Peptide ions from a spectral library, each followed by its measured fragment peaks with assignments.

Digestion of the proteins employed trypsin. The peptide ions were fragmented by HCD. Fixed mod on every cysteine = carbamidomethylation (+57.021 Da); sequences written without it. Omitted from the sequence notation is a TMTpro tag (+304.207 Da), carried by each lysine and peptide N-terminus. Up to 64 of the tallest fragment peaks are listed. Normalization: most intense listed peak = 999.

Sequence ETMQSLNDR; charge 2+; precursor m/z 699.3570
101.071 63 immonium Q
104.053 51 immonium M
110.072 133
112.087 92 immonium R-17
116.071 60
158.093 95 y1-17
175.119 999 y1
198.168 42
199.181 150
227.176 145
230.077 34
230.170 184
232.177 34
233.180 45
260.107 35
273.120 75 y2-17
290.146 63 y2
305.215 93 tag ion
361.154 38 internal TMQ
370.136 52
387.163 142 y3-17
404.189 55 y3
406.263 64 a1
432.217 33
434.257 197 b1
439.280 44
451.321 39
467.275 132
517.268 54 y4
535.306 165 b2
566.345 62
576.367 36
604.305 85 y5
638.353 44 a3
666.346 185 b3
690.351 57 precursor-18^2+
690.843 52 precursor-17^2+
715.338 44 y6-17
732.364 61 y6
766.413 37 a4
790.506 35
794.404 142 b4
863.413 135
881.437 179 b5
964.453 276 y8
1063.451 49
1066.467 43
1067.469 59
1093.494 50
1150.516 37
1165.532 39
1168.540 123
1193.543 35
1198.556 36
1219.548 113
1222.554 81
1223.565 197
1236.567 252
1237.566 632
1240.577 670
1241.580 922
1266.561 37
1268.573 57
1269.577 64
Estimated confidence: 99%

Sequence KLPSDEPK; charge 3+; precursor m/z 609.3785
110.072 341
175.119 118
179.170 126
230.171 594
232.177 202
233.181 431
305.215 573 tag ion
323.225 282
328.196 176
355.265 74
363.733 101
369.262 340 b1^2+
376.251 84
377.730 100
387.237 98
388.235 146
388.288 278
411.807 148
425.804 280 b2^2+
434.257 124
451.320 590 y1
491.279 152
508.342 127
548.373 999 y2
575.360 392 b5^2+
576.381 147
577.380 198
581.396 104
639.881 124 b6^2+
659.405 262 y3-18
662.469 105
677.416 261 y3
689.465 119
690.464 283
694.479 93
710.367 74
726.452 78
737.517 205 b1
767.401 77
784.447 76
792.443 81 y4
816.388 85
832.996 348
833.497 601
835.507 196
836.006 229
850.602 122 b2
879.477 81 y5
976.528 563 y6
988.573 143
989.575 210
994.595 84
1056.578 146
1057.575 257
1059.590 185
1060.589 477
1089.612 165 y7
1118.619 108
1149.715 104 b5
1503.852 177
1504.824 85
1505.848 294
1513.884 109
1515.887 115
Estimated confidence: 99%

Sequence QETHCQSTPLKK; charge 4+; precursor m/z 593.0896
110.072 999 immonium H
141.102 60
169.097 62
175.119 63
178.065 72
230.171 302
232.177 60
233.181 64
239.114 55 internal TH
274.690 95
289.097 91 internal CQ
298.097 51 internal HC
305.215 229 tag ion
323.225 68
376.203 56
386.718 160
388.288 122
391.710 64 b4-18^2+
398.714 55
400.715 199 b4^2+
409.228 95
431.236 66
433.274 214 b1
435.226 94
442.315 64 y2^2+
451.321 395 y1
466.733 200
480.731 160 b5^2+
489.244 85
492.939 53
499.256 52
531.310 170
534.322 54 a2
544.760 143 b6^2+
546.882 57
547.384 476 y4^2+
548.374 339
562.316 374 b2
571.690 65
579.271 96 b7-18^2+
584.328 47
588.276 60 b7^2+
597.908 106 y5^2+
619.335 60
620.790 52
629.795 47 b8-18^2+
635.369 83 a3
641.424 174 y6^2+
645.354 142 b3-18
663.364 507 b3
696.941 60 y7-17^2+
705.454 69 y7^2+
716.467 88
738.078 85
740.370 50
772.427 64 a4
785.468 114 y8^2+
800.423 168 b4
808.453 49
810.961 63
933.623 60
936.636 140
938.642 139
1028.051 66
Estimated confidence: 99%